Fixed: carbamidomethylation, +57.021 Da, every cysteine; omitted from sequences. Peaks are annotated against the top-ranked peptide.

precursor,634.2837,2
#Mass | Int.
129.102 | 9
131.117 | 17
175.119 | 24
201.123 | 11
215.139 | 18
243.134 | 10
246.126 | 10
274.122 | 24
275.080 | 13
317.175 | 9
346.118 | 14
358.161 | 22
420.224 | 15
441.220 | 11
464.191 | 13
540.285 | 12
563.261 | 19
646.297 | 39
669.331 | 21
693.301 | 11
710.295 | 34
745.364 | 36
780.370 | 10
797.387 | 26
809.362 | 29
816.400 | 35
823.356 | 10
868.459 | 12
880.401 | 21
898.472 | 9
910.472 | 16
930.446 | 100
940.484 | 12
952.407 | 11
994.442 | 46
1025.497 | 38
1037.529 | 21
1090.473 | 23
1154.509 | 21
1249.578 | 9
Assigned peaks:
175.119: y1
246.126: a2
274.122: b2
346.118: internal CNA
464.191: y3
563.261: y4
646.297: y5-CH4SO
710.295: y5
745.364: y6-CH4SO
809.362: y6
816.400: y7-CH4SO
880.401: y7
930.446: y8-CH4SO
994.442: y8
1090.473: y9-CH4SO
Suggested sequence: ICNAVM(ox)VCER 99%
Mods: oxidation on M6
Monoisotopic mass: 1266.5519 Da
Error: +0.7 ppm
Share of listed intensity explained: 55%
Source protein: Succinate--CoA ligase [ADP-forming] subunit beta, mitochondrial (g.22201, A0A1B6FSU6)
Location: 137-146
Measured neutral mass: 1266.553 Da
Apparently also in the isolation window: LEDLQEVHER (2+), giving b2 243.134, b3 358.161, y3 441.220, y4 540.285, y5 669.331, y6 797.387, y7 910.472, y8 1025.497

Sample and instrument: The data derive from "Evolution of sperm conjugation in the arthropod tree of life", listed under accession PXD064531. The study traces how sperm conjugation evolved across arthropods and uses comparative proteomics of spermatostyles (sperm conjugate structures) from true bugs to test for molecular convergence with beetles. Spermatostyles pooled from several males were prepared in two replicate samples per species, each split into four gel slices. Experimental condition: organism: Cuerna striata; material: spermatostyles (pooled from several males); extract: SDS-PAGE gel slice, in-gel tryptic digest; fraction: gel slice 4. The enzyme used for digestion was trypsin. Data were collected on Orbitrap Fusion Lumos.